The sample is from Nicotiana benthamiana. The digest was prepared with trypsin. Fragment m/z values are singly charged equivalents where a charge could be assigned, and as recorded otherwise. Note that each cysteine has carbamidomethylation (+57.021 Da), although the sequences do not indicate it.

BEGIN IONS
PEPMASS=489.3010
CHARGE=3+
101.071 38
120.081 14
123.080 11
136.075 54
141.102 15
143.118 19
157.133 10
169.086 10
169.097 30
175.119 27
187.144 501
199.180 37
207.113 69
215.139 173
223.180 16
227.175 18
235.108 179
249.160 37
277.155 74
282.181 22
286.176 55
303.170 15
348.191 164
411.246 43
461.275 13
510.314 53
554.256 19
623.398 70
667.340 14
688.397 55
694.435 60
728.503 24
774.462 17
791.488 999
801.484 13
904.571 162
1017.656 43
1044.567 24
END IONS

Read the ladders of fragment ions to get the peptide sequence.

Precursor m/z 489.3010 at 3+ works out to 1464.881 Da neutral mass.

Stepping through the y ions from the C-terminus, beginning from water plus a proton (19.018):
y1 175.119: +156.101 = R
y3 411.246: +236.127 = a mass that would fit H + V
y4 510.314: +99.068 = V
y5 623.398: +113.084 = L/I
y6 694.435: +71.037 = A
y7 791.488: +97.053 = P
y8 904.571: +113.083 = L/I
y9 1017.656: +113.085 = L/I
Whole peptide (MH+) minus the last y ion: 448.23 = residues left unassigned

b-ion ladder, read starting at the N-terminus, from a single proton (1.007):
b2 215.139: +214.132 = a mass that would fit L/I + T
b3 286.176: +71.037 = A

Given the precursor mass, the b ion at 286.176 and the y ion at 1017.656 break bonds that are 163.06 apart: Y

Result: [214.132]AYLLPALV[236.127]R, incomplete where a mass is shown. Each L may be isoleucine.

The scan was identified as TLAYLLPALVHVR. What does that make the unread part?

The gap of 214.132 is TL, calculated 214.132.
The gap of 236.127 is HV, calculated 236.127.
Total: 1464.882 Da calculated, 1464.881 Da from the precursor.

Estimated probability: 0.99
Peak identities:
  791.49 y7
  187.14 a2
  235.11 internal AY
  215.14 b2
  348.19 internal LAY
  904.57 y8
  277.16 internal YL
  623.40 y5
  207.11 internal AY-CO
  694.44 y6
  286.18 b3
  136.08 imm Y
  510.31 y4
  1017.66 y9
  411.25 y3
  249.16 internal YL-CO
  199.18 internal LL-CO
  169.10 internal PA
  175.12 y1
  282.18 internal LPA
  227.18 internal LL
  774.46 y7-NH3
  141.10 internal PA-CO
  461.28 internal LAYL